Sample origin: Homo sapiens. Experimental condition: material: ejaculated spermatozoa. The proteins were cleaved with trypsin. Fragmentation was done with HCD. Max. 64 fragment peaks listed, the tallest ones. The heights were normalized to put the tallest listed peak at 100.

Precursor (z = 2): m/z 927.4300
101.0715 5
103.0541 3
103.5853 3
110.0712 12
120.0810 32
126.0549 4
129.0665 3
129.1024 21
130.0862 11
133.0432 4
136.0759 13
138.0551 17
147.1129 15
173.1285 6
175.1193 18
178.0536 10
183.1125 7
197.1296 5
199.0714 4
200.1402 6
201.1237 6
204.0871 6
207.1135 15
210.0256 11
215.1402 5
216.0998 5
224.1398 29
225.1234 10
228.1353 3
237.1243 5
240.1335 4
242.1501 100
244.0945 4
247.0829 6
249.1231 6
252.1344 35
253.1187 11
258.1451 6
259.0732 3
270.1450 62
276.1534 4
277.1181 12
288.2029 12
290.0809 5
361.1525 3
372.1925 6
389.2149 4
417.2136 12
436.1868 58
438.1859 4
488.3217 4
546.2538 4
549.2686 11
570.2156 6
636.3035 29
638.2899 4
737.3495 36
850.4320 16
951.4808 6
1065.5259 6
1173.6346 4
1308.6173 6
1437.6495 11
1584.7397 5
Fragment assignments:
147.1129: y1 +K
276.1534: y2 +E
436.1868: y3 +C(cam)
549.2686: y4 +I
636.3035: y5 +S
737.3495: y6 +T
850.4320: y7 +L
951.4808: y8 +T
1065.5259: y9 +N
1308.6173: y11 +DQ
1437.6495: y12 +E
270.1450: b2 +(ac)-NL
417.2136: b3 +F
546.2538: b4 +E
129.1024: y1-H2O
130.0862: y1-NH3
258.1451: y2-H2O
252.1344: b2-H2O
253.1187: b2-NH3
129.0665: a1
242.1501: a2
389.2149: a3
173.1285: int SI-CO
183.1125: int SI-H2O
197.1296: int TL-H2O
201.1237: int SI
215.1402: int TL
216.0998: int NT
244.0945: int DQ
249.1231: int FE-CO
277.1181: int FE
290.0809: int C(cam)E
361.1525: int SIC(cam)
101.0715: imm Q
120.0810: imm F
133.0432: imm C(cam)
Likeliest peptide: (ac)-NLFEDQNTLTSIC(cam)EK
Posterior probability: 0.99
Close rivals: none
Mods: acetylation on the N-terminus and carbamidomethylation on C13
Theoretical neutral mass: 1852.8513 Da
Error: -3.2 ppm
Share of listed intensity explained: 71%
Protein: Exportin-2 (CSE1L, P55060)
Organism: Homo sapiens
Residues the ladder does not order: N1-L2, D5-Q6